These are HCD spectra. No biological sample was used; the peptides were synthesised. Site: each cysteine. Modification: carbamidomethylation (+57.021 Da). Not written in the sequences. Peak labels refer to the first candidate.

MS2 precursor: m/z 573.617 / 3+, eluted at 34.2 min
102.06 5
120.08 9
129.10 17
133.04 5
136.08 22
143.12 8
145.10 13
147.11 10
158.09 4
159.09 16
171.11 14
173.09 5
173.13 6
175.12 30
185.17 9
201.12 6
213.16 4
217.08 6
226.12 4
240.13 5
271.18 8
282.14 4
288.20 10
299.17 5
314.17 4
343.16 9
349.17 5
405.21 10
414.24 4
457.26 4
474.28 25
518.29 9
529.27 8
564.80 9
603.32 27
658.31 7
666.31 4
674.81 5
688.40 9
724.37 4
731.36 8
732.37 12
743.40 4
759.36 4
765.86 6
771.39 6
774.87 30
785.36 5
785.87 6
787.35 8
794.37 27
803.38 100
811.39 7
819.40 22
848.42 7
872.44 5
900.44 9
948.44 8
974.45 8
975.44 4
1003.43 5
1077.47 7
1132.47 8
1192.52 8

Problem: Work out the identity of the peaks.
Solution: 102.06 -> imm E | 143.12 -> a2 | 158.09 -> y1-NH3 | 159.09 -> imm W | 171.11 -> b2 | 173.13 -> internal SL-CO | 175.12 -> y1 | 201.12 -> internal SL | 217.08 -> internal ES | 240.13 -> b3-H2O | 271.18 -> y2-NH3 | 288.20 -> y2 | 414.24 -> internal GSLR | 457.26 -> y3-NH3 | 474.28 -> y3 | 603.32 -> y4 | 674.81 -> y10++ | 731.36 -> y11++ | 732.37 -> y5 | 743.40 -> a7 | 765.86 -> y12-H2O++ | 771.39 -> b7 | 774.87 -> y12++ | 794.37 -> y13-H2O++ | 803.38 -> y13++ | 819.40 -> y6 | 900.44 -> b8 | 948.44 -> y7 | 1077.47 -> y8 | 1192.52 -> y9

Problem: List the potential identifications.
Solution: LGSLRDEESEEWLR (high, 99%)